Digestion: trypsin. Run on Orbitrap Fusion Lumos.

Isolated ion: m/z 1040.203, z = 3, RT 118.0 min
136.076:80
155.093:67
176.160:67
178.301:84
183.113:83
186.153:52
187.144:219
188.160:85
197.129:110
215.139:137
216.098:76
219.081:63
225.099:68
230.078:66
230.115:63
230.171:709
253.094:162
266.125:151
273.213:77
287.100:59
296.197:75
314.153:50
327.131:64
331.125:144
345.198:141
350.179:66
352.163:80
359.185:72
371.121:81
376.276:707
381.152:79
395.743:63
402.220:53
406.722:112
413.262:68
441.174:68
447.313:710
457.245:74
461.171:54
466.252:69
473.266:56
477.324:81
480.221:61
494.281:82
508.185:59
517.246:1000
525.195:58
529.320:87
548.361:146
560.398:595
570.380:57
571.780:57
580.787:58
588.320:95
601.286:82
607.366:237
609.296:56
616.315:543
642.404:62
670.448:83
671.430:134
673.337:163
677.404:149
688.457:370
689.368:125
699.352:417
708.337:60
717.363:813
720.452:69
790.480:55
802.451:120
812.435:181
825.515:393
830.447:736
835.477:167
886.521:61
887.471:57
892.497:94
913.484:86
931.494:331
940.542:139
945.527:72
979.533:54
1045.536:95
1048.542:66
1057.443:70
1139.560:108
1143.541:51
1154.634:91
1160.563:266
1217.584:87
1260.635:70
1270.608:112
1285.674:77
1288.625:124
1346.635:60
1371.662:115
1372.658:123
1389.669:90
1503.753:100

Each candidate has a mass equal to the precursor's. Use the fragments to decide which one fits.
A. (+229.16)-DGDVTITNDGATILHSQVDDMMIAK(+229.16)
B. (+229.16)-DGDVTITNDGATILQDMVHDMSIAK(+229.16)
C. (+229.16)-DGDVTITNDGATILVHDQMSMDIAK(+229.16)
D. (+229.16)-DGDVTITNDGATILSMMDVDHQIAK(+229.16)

D - (+229.16)-DGDVTITNDGATILSMMDVDHQIAK(+229.16). Ion types: b and y; matched: 16 for A, 16 for B, 16 for C and 22 for D.

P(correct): 99%
Identified fragments: {"int(TI-CO)": 187.144, "int(TI-H2O)": 197.129, "int(TI)": 215.139, "int(TN)": 216.098, "int(SM)": 219.081, "int(DH-CO)": 225.099, "int(ND)": 230.078, "int(GAT)": 230.115, "intact tag": 230.171, "int(DH)": 253.094, "int(HQ)": 266.125, "int(NDG)": 287.100, "int(TND)": 331.125, "b1": 345.198, "int(VDH)": 352.163, "y1": 376.276, "int(DHQ)": 381.152, "b2": 402.220, "y5(2+)": 413.262, "y2": 447.313, "int(MDVD)": 461.171, "int(VDHQ)": 480.221, "b3": 517.246, "y3": 560.398, "a4": 588.320, "b4": 616.315, "y4-H2O": 670.448, "y4-NH3": 671.430, "y4": 688.457, "a5": 689.368, "b5-H2O": 699.352, "b5": 717.363, "a6": 802.451, "b6-H2O": 812.435, "y5": 825.515, "b6": 830.447, "b7-H2O": 913.484, "b7": 931.494, "y6": 940.542, "b8": 1045.536, "b9-NH3": 1143.541, "y8": 1154.634, "b9": 1160.563, "b10": 1217.584, "a11": 1260.635, "b11-H2O": 1270.608, "y9": 1285.674, "b11": 1288.625, "b12-H2O": 1371.662, "b12-H2O+i": 1372.658, "b12": 1389.669, "y11": 1503.753}